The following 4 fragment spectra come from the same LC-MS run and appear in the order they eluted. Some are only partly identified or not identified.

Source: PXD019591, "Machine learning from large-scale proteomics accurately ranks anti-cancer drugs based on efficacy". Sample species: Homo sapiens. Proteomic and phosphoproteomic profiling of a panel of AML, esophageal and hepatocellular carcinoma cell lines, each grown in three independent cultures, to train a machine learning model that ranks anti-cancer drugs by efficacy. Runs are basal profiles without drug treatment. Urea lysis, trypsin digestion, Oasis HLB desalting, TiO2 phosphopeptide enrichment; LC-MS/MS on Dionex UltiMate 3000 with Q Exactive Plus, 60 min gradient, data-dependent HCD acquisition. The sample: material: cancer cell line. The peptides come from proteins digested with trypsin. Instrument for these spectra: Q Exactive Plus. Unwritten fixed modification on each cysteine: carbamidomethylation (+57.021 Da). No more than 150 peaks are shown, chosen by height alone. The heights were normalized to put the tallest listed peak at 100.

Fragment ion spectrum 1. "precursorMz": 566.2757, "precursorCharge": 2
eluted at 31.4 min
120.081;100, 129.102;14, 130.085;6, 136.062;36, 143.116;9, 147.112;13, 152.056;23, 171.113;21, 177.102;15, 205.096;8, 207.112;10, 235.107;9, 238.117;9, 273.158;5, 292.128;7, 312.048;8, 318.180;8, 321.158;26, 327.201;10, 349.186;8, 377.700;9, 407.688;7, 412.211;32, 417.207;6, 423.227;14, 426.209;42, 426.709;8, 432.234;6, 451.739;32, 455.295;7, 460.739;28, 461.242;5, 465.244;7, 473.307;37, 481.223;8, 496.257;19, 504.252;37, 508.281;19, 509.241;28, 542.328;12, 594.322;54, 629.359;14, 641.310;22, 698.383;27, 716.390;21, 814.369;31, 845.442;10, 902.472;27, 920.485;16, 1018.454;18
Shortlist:
- LGFSSS(ph)PTKK (0.98)
PTMs: phosphorylation on S6 | Calculated monoisotopic mass: 1130.5373 Da | Intensity explained: 42% | Order not shown by the fragments: S4-S6, P7-K9
Ions assigned:
mz,ion
120.081,immonium F
129.102,y1-H2O
130.085,y1-NH3
143.116,a2
147.112,y1
171.113,b2
292.128,GFS internal
318.180,b3
327.201,PTK internal
407.688,y7++
432.234,y8-H3PO4++
455.295,y4-H2O
460.739,y9-H3PO4++
461.242,y9-H3PO4++ isotope
473.307,y4
481.223,y8++
542.328,y5-H3PO4
629.359,y6-H3PO4
716.390,y7-H3PO4
814.369,y7
920.485,y9-H3PO4
1018.454,y9

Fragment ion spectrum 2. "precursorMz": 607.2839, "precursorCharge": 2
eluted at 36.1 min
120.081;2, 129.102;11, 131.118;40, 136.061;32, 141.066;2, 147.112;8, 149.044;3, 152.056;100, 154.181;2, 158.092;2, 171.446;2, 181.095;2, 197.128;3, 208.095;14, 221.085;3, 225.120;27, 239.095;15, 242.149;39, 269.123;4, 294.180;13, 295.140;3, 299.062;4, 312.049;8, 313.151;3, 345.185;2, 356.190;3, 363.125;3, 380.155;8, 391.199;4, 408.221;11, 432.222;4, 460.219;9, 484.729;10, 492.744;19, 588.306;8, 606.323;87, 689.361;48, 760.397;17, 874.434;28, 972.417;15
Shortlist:
- LQNAT(ph)PTNFK (0.95)
PTMs: phosphorylation on T5 | Calculated monoisotopic mass: 1212.5540 Da | Intensity explained: 41% | Order not shown by the fragments: L1-Q2, A4-T7
Ions assigned:
mz,ion
120.081,immonium F
129.102,y1-H2O
147.112,y1
225.120,b2-NH3
242.149,b2
294.180,y2
295.140,PTN-H2O internal
313.151,PTN internal
345.185,y6-H3PO4++
356.190,b3
391.199,y3-NH3
408.221,y3
460.219,PTNF internal
588.306,y5-H2O
689.361,y6-H3PO4
760.397,y7-H3PO4
874.434,y8-H3PO4
972.417,y8

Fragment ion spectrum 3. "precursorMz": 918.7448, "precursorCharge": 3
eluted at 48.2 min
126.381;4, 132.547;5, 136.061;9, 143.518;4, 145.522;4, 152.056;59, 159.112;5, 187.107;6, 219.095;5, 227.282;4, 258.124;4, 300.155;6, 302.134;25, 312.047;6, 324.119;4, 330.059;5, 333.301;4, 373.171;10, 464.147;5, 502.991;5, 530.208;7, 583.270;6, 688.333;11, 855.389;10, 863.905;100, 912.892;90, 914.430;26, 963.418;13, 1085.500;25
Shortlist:
- SVDALDDLTPPSTAESGSRS(ph)PTSNGGR (0.35)
- SVDALDDLTPPSTAESGS(ph)RSPTSNGGR (0.10)
- SVDALDDLTPPSTAES(ph)GSRSPTSNGGR (0.05)
- SVDALDDLTPPS(ph)TAESGSRSPTSNGGR (0.05)
- another sequence or form (0.45)
Positional isomers that this scan does not fully resolve.
Ions assigned (best match):
mz,ion
159.112,a2
187.107,b2
300.155,DAL internal
302.134,b3
373.171,b4
583.270,b6-H2O
688.333,y7
863.905,y18-H3PO4++
912.892,y18++
914.430,y19-H3PO4++
963.418,y19++

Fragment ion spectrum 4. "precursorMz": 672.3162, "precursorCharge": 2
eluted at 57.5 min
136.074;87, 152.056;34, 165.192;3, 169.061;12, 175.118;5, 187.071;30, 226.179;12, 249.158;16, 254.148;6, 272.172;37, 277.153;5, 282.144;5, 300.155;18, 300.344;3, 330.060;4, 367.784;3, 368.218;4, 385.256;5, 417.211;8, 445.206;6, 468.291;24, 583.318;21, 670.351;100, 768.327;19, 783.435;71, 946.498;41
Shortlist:
- EGLYLSDT(ph)LPR (0.95)
PTMs: phosphorylation on T8 | Calculated monoisotopic mass: 1342.6170 Da | Intensity explained: 87% | Order not shown by the fragments: E1-G2, Y4-L5, S6-T8
Ions assigned:
mz,ion
136.074,immonium Y
169.061,b2-H2O
175.118,y1
187.071,b2
249.158,LY-CO internal
272.172,y2
277.153,LY internal
282.144,b3-H2O
300.155,b3
385.256,y3
445.206,b4-H2O
468.291,y4-H3PO4
583.318,y5-H3PO4
670.351,y6-H3PO4
768.327,y6
783.435,y7-H3PO4
946.498,y8-H3PO4